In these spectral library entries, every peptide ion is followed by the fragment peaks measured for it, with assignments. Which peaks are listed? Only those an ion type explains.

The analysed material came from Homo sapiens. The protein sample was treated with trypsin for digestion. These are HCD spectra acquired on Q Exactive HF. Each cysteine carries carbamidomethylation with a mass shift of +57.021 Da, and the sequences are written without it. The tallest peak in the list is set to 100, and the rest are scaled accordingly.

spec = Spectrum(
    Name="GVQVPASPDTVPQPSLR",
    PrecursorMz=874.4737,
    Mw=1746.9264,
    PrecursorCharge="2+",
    peakList=[(129.1024,24,"a2"),(141.1022,3,"internal-PA-CO"),(157.0971,18,"b2"),(169.0970,3,"internal-PA"),(175.1197,6,"y1"),(183.1131,3,"internal-TV-H2O"),(197.1282,3,"internal-VP"),(200.1386,7,"internal-VQ-CO"),(201.1253,2,"internal-TV"),(226.1181,3,"internal-PQ"),(228.1347,4,"internal-VQ"),(256.1289,11,"internal-PAS"),(257.1628,3,"a3"),(285.1556,73,"b3"),(384.2237,8,"b4"),(396.2274,2,"internal-QVPA"),(455.2650,3,"y4-NH3"),(472.2878,8,"y4"),(555.2970,3,"y10++"),(682.8646,8,"y13++"),(697.3977,39,"y6"),(897.5208,18,"y8"),(935.4556,3,"b10-NH3"),(1109.5973,37,"y10"),(1196.6307,10,"y11"),(1267.6556,4,"y12"),(1364.7175,100,"y13")]
)
Certainty: 99%

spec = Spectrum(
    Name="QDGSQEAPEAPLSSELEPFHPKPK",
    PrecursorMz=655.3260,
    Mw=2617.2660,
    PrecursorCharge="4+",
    peakList=[(183.1492,33,"internal-PL-CO"),(199.1076,24,"internal-PE-CO"),(201.1235,20,"internal-LS"),(211.1440,23,"internal-PL"),(226.1547,23,"y2-H2O"),(227.1023,58,"internal-PE"),(244.1654,46,"y2"),(298.1393,40,"internal-EAP"),(298.1760,14,"internal-PLS"),(304.1144,9,"internal-SSE"),(370.1347,10,"b4-H2O"),(382.1864,12,"internal-PFH"),(388.1447,11,"b4"),(425.7491,9,"y7++"),(469.3135,51,"y4"),(498.1912,15,"b5-H2O"),(499.1783,13,"b5-NH3"),(514.2508,14,"internal-PLSSE"),(516.2040,16,"b5"),(535.9559,8,"y14+++"),(606.3717,11,"y5"),(627.2382,17,"b6-H2O"),(628.2250,22,"b6-NH3"),(645.2480,31,"b6"),(698.2690,20,"b7-H2O"),(698.3694,31,"y12++"),(716.2824,34,"b7"),(794.4372,9,"y14-H2O++"),(803.4360,46,"y14++"),(838.9552,14,"y15++"),(850.4935,100,"y7"),(942.3778,13,"b9"),(952.0021,20,"y17++"),(952.5046,28,"y17++ iso1"),(961.5306,10,"y8-H2O"),(979.5375,25,"y8"),(1013.4178,9,"b10"),(1092.6200,23,"y9"),(1308.6919,12,"y11"),(1395.7236,25,"y12"),(1605.8622,8,"y14"),(1606.8770,10,"y14 iso1")]
)
Certainty: 99%

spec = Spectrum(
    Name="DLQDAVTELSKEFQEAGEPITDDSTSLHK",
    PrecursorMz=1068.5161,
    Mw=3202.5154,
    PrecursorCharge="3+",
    peakList=[(229.1183,8,"b2"),(244.0927,11,"internal-QD"),(266.1614,5,"y2-H2O"),(284.1720,11,"y2"),(315.1299,6,"internal-QDA"),(357.1765,9,"b3"),(472.2036,13,"b4"),(484.2882,5,"y4"),(543.2415,26,"b5"),(598.2999,5,"y11-H2O++"),(607.3073,26,"y11++"),(642.3085,13,"b6"),(672.3698,14,"y6"),(743.3583,4,"b7"),(787.3965,15,"y7"),(854.3892,5,"b8-H2O"),(872.3967,4,"b8"),(902.4209,15,"y8"),(1003.4684,41,"y9"),(1092.5233,11,"b20-NH3++"),(1116.5524,9,"y10"),(1195.5920,11,"y11-H2O"),(1213.6058,100,"y11"),(1272.6060,4,"y23-H2O++"),(1281.6239,12,"y23++"),(1324.6427,5,"y12-H2O"),(1329.6558,10,"b12"),(1342.6385,6,"y12"),(1399.6676,29,"y13"),(1470.7083,15,"y14"),(1476.7277,7,"b13"),(1599.7494,7,"y15"),(1990.9308,5,"b18")]
)
Certainty: 99%

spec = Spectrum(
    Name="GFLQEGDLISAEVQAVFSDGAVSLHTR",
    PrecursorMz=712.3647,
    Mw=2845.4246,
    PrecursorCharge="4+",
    peakList=[(200.1030,12,"internal-QA"),(201.1241,8,"internal-IS"),(205.0969,10,"b2"),(228.1337,17,"internal-VQ"),(242.1503,12,"internal-LQ"),(258.1070,8,"internal-QE"),(276.1667,12,"y2"),(288.1174,19,"internal-SAE"),(299.1719,18,"internal-VQA"),(318.1811,13,"b3"),(413.2234,35,"y3"),(478.2519,9,"y9++"),(521.7615,10,"y10++"),(595.2999,14,"y11++"),(613.3391,75,"y5"),(644.8360,12,"y12++"),(735.3763,30,"y14-H2O++"),(747.3329,15,"b7"),(840.4789,73,"y8"),(860.4204,45,"b8"),(937.4860,13,"y18++"),(955.4918,49,"y9"),(1042.5299,100,"y10"),(1189.5981,81,"y11"),(1288.6713,38,"y12"),(1359.6986,30,"b13")]
)
Certainty: 99%

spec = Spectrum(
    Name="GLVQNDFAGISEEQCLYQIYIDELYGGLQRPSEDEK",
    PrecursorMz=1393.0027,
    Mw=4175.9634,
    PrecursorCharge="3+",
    peakList=[(457.2024,19,"internal-VQND"),(608.3009,20,"y11++"),(610.2810,39,"b6-NH3"),(627.3065,18,"b6"),(689.8323,18,"y12++"),(704.3071,62,"y6"),(746.3690,23,"y13++"),(757.3557,18,"b7-NH3"),(810.8954,22,"y14++"),(828.3901,21,"b8-NH3"),(845.4156,24,"b8"),(860.4029,38,"y7"),(868.4057,25,"y15++"),(868.9147,44,"y15++ iso1"),(924.9548,26,"y16++"),(988.4670,25,"y8"),(1006.4854,53,"y17++"),(1063.0231,20,"y18++"),(1127.0670,17,"y19++"),(1158.5682,30,"y10"),(1215.5944,100,"y11"),(1345.1300,19,"y22++"),(1378.6602,72,"y12"),(1473.7085,24,"y24++"),(1491.7272,28,"y13"),(1492.7295,31,"y13 iso1"),(1581.7402,62,"y26++"),(1603.7677,19,"y14-NH3"),(1620.7842,62,"y14"),(1666.7920,45,"y28++"),(1702.3060,31,"y29++"),(1718.7855,17,"y15-NH3"),(1735.8239,53,"y15"),(1736.8187,65,"y15 iso1"),(1775.8398,17,"y30++"),(1848.9069,41,"y16"),(2011.9760,86,"y17"),(2125.0864,29,"y18"),(2236.0776,17,"y19-NH3"),(2253.0867,22,"y19"),(2416.1807,22,"y20")]
)
Certainty: 99%